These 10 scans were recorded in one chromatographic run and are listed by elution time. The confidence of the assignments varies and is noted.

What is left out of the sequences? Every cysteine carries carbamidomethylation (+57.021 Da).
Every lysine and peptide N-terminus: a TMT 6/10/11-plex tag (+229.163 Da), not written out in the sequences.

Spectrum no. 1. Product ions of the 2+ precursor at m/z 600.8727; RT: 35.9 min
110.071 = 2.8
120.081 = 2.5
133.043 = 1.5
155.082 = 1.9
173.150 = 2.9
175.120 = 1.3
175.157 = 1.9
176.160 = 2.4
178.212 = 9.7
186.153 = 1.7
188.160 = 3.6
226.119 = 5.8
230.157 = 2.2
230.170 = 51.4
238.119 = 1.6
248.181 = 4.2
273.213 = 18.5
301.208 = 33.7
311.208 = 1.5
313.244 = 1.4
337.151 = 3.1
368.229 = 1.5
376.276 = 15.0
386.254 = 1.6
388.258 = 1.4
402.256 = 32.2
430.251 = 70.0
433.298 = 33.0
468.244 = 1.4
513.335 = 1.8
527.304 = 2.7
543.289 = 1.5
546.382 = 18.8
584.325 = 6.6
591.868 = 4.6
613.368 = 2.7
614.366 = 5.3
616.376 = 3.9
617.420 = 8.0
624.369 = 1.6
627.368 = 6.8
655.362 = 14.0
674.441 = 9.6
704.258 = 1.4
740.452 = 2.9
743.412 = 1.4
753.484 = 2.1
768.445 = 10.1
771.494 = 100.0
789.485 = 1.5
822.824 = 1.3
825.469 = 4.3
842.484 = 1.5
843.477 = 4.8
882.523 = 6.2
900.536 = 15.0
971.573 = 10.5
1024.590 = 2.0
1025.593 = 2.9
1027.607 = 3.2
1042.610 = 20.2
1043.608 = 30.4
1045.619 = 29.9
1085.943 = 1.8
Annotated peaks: none
Rank 1: unknown

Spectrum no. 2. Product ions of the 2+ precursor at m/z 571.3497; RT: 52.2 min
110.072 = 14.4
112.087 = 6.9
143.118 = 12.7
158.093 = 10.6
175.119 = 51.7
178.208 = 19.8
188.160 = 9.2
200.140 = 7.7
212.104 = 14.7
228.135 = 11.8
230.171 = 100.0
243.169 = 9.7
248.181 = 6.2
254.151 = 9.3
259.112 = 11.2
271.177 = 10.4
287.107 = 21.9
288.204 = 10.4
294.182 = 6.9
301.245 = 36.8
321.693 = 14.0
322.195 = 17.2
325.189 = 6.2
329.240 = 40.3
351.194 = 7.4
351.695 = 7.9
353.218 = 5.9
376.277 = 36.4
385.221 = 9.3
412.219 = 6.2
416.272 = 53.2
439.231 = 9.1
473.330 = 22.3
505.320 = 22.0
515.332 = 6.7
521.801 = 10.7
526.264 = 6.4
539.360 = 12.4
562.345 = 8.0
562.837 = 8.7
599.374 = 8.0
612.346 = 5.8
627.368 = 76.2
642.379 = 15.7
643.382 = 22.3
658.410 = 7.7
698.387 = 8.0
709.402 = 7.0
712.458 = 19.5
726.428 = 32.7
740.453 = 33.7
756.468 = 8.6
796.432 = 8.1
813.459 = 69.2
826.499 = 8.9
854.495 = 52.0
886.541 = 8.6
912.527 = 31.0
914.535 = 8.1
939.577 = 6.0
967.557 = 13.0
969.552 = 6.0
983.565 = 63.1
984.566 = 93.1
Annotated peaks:
175.119 → y1+ +R
288.204 → y2+ +L
515.332 → y4+ +LN
726.428 → y6+ +PN
813.459 → y7+ +S
329.240 → b1+ +V
416.272 → b2+ +S
627.368 → b4+ +PN
740.453 → b5+ +L
854.495 → b6+ +N
158.093 → y1-NH3+
271.177 → y2-NH3+
385.221 → y3-NH3+
612.346 → y5-NH3+
709.402 → y6-NH3+
796.432 → y7-NH3+
301.245 → a1+
599.374 → a4+
712.458 → a5+
826.499 → a6+
562.345 → parent-H2O++
562.837 → parent-NH3++
200.140 → internal NL-CO
212.104 → internal PN
228.135 → internal NL
325.189 → internal PNL
412.219 → internal SPNL
439.231 → internal PNLN
112.087 → R-NH3 immonium
230.171 → whole tag
Rank 1: VSPNLNLR
Confidence in the match: fairly confident

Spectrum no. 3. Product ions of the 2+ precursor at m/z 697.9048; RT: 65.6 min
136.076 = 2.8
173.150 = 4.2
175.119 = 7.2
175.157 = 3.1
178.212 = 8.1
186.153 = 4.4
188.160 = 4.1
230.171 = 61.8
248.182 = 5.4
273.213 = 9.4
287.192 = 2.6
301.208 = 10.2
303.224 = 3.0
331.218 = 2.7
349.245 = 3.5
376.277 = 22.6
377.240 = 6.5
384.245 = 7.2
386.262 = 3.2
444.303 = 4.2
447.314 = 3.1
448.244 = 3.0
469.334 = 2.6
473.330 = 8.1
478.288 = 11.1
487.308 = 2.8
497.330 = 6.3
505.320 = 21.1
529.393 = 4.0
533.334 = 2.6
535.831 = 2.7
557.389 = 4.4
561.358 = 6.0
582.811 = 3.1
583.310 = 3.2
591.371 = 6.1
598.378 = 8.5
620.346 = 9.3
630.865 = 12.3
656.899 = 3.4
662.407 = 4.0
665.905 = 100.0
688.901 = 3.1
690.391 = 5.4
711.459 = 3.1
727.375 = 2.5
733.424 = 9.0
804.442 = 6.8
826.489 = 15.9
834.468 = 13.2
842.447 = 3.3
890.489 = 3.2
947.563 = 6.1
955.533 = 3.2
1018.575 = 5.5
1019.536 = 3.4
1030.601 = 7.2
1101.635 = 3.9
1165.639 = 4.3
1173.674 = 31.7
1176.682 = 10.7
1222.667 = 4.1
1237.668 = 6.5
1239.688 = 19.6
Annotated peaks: none
Rank 1: none found

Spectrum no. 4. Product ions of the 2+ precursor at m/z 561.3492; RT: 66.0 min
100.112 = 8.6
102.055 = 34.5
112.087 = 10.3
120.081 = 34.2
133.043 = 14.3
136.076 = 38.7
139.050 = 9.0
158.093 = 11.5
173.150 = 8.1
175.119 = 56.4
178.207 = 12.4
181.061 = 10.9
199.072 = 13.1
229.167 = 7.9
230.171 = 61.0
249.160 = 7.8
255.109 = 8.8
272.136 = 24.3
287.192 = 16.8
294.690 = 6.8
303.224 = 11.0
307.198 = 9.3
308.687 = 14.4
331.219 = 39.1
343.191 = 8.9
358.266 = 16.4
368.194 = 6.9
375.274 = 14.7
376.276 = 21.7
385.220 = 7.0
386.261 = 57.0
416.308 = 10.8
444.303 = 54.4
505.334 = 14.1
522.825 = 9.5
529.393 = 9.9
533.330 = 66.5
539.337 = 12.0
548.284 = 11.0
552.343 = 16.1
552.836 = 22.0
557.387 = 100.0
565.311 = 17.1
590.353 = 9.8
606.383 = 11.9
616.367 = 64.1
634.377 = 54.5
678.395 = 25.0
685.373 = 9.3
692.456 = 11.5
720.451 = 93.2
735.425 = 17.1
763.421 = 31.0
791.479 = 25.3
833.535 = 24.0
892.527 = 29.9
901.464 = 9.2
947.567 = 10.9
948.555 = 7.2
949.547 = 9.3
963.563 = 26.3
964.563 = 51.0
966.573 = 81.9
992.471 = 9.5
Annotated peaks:
175.119 → y1+ +R
565.311 → y4+ +YLN
678.395 → y5+ +I
791.479 → y6+ +I
331.219 → b1+ +T
444.303 → b2+ +I
557.387 → b3+ +I
720.451 → b4+ +Y
833.535 → b5+ +L
158.093 → y1-NH3+
272.136 → y2-NH3+
385.220 → y3-NH3+
548.284 → y4-NH3+
303.224 → a1+
416.308 → a2+
529.393 → a3+
692.456 → a4+
552.343 → parent-H2O++
552.836 → parent-NH3++
112.087 → R-NH3 immonium
136.076 → Y immonium
230.171 → whole tag
Rank 1: TIIYLNR
Confidence in the match: fairly confident

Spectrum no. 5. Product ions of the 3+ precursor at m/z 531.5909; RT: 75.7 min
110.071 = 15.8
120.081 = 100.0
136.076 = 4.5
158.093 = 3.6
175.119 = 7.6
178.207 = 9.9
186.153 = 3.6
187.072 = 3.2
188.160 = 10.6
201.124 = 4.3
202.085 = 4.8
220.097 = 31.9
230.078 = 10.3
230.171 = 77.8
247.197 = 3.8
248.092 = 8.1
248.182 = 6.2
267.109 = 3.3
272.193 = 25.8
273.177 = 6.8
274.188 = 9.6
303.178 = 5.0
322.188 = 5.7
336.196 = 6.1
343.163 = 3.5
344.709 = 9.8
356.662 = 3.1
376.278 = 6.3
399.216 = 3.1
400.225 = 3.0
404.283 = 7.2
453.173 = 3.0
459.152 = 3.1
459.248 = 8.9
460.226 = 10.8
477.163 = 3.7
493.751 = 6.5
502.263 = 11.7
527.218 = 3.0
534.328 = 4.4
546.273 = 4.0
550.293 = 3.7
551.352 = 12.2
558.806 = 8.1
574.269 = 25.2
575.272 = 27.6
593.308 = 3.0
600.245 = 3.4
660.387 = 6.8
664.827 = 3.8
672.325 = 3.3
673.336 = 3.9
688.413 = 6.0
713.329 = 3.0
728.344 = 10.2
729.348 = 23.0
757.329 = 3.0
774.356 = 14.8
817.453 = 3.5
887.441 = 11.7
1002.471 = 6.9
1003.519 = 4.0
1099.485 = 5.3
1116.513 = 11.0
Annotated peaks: none
Rank 1: unassigned

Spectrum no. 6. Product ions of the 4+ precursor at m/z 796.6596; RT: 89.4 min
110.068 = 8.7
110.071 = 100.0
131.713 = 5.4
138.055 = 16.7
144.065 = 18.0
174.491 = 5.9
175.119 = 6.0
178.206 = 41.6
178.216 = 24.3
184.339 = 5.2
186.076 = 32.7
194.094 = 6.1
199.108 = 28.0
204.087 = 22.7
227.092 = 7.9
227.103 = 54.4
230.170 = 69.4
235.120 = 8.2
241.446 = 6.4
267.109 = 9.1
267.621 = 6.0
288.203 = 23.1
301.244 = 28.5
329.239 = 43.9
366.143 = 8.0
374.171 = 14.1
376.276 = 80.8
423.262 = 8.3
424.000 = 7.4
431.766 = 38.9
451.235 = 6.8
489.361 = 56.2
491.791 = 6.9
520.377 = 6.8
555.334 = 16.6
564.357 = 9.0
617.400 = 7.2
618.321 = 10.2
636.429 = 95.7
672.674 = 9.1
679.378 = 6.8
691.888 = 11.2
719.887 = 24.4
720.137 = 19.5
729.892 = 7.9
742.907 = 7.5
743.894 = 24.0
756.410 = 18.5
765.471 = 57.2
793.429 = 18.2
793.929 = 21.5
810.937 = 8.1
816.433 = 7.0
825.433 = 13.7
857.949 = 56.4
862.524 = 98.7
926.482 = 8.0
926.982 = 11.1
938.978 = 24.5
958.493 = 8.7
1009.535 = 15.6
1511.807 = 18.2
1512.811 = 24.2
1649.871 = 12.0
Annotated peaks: none
Rank 1: unidentified

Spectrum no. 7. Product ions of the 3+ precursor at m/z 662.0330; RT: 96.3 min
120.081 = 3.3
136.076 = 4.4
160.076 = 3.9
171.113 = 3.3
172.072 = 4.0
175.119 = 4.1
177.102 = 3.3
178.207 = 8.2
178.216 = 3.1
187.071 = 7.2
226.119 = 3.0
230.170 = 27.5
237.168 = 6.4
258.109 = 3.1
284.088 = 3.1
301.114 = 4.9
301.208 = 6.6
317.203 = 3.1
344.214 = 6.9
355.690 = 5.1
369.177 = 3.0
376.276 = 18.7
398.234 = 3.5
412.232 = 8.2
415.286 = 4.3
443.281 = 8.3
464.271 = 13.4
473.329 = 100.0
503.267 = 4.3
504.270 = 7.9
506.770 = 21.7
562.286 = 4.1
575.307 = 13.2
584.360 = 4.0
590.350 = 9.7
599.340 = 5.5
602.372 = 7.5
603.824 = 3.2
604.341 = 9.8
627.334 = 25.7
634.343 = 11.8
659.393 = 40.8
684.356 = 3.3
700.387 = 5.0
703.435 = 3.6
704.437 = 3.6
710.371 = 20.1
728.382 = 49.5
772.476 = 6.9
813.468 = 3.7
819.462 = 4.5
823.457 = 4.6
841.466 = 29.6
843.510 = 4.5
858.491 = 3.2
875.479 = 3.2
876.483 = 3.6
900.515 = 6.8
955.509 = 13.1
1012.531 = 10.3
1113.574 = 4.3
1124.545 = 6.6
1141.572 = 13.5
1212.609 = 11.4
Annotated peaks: none
Rank 1: no peptide assigned

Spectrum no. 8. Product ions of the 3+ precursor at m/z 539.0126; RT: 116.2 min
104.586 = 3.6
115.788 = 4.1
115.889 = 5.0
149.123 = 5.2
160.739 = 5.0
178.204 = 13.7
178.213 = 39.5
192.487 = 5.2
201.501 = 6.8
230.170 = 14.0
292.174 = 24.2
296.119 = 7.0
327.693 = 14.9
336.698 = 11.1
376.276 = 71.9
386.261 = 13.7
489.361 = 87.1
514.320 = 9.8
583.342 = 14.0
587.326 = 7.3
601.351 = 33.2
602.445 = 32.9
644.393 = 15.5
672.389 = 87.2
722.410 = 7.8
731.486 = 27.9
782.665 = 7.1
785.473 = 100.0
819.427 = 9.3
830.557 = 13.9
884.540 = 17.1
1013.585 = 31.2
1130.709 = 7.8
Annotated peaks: none
Rank 1: no peptide assigned

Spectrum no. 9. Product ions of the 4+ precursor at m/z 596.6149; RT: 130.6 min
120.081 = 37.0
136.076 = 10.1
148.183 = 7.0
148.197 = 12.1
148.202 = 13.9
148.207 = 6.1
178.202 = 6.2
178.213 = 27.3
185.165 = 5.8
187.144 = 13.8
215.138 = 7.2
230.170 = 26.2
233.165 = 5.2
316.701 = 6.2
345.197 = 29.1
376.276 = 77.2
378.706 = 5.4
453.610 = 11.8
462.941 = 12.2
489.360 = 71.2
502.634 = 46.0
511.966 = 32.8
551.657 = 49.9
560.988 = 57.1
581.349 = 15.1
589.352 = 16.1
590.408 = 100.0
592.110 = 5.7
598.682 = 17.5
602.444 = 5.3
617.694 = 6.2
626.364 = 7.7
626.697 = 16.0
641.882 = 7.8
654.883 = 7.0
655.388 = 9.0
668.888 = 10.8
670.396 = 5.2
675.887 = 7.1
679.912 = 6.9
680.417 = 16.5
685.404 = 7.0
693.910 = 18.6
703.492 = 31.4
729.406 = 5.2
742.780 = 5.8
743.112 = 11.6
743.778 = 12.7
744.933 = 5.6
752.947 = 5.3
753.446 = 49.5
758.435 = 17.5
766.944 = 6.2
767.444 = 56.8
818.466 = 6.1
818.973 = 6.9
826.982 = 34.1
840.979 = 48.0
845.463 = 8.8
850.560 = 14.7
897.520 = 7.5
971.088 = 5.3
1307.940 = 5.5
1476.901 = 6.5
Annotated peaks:
376.276 → y1+ +K
489.360 → y2+ +L
590.408 → y3+ +T
703.492 → y4+ +I
850.560 → y5+ +F
680.417 → y13+++
345.197 → b1+ +D
729.406 → b4+ +LRD
693.910 → b8++
462.941 → b8+++
767.444 → b9++ +F
511.966 → b9+++
840.979 → b10++ +F
560.988 → b10+++
897.520 → b11++ +I
598.682 → b11+++
641.882 → b7-NH3++
758.435 → b9-H2O++
592.110 → parent-H2O++++
187.144 → internal IT-CO
215.138 → internal IT
120.081 → F immonium
230.170 → whole tag
Rank 1: DLRDKVNSFFITLK
Confidence in the match: fairly confident

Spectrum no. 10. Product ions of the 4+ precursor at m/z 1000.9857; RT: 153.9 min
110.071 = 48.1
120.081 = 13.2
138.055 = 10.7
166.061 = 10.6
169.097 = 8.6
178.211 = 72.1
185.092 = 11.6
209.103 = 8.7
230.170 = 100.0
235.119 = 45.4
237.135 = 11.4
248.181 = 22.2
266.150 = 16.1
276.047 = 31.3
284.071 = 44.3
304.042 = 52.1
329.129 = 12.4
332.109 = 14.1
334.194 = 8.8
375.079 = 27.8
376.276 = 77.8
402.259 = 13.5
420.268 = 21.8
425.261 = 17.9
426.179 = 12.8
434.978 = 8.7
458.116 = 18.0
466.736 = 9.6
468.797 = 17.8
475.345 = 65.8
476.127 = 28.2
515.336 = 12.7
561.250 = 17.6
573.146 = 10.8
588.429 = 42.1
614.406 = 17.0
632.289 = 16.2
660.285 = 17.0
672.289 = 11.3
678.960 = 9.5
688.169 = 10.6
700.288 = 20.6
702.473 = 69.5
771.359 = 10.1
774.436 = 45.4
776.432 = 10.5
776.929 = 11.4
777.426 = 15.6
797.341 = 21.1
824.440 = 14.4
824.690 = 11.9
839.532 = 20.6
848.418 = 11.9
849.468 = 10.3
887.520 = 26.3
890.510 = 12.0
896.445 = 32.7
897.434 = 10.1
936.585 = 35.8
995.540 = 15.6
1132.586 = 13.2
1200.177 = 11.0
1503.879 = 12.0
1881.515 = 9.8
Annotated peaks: none
Rank 1: none found

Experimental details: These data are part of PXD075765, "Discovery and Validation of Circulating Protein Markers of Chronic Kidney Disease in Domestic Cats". Origin (species): Felis catus. Proteolysis was carried out with trypsin. Acquisition was done on Orbitrap Fusion Lumos.